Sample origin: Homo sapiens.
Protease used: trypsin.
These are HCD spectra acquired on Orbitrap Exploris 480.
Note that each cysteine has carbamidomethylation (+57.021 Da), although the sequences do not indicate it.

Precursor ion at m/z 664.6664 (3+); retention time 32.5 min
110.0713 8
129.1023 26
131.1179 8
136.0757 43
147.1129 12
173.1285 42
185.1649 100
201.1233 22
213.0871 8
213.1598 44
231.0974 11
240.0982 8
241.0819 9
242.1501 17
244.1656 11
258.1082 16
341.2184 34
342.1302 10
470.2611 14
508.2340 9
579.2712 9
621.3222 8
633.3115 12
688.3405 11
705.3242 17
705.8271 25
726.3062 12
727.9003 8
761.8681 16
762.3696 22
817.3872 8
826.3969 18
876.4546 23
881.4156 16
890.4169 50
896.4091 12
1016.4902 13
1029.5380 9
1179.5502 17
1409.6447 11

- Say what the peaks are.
  y1-H2O 129.1023
imm Y 136.0757
y1 147.1129
a2 185.1649
internal TE-H2O 213.0871
b2 213.1598
internal TE 231.0974
internal EQ-H2O 240.0982
internal QL 242.1501
y2 244.1656
internal EQ 258.1082
y3 341.2184
internal DEP 342.1302
b4 470.2611
y12²⁺ 705.3242
y12²⁺+i 705.8271
b13²⁺ 761.8681
b13²⁺+i 762.3696
b14-H2O²⁺ 817.3872
y15-H2O²⁺ 881.4156
y15²⁺ 890.4169
y9 1016.4902
y10 1179.5502
y12 1409.6447

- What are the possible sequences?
  LVEQLTEYSTDKDEPPK (confident)

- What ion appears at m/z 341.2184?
  m/z 341.2184 is assigned as y3, that is, the last 3 residues (PPK), charge 1+.

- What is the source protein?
  Gamma-parvin (PARVG, Q9HBI0), residues 179 to 195.

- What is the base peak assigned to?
  The ion a2 accounts for m/z 185.1649: the first 2 residues (LV), charge 1+, minus CO.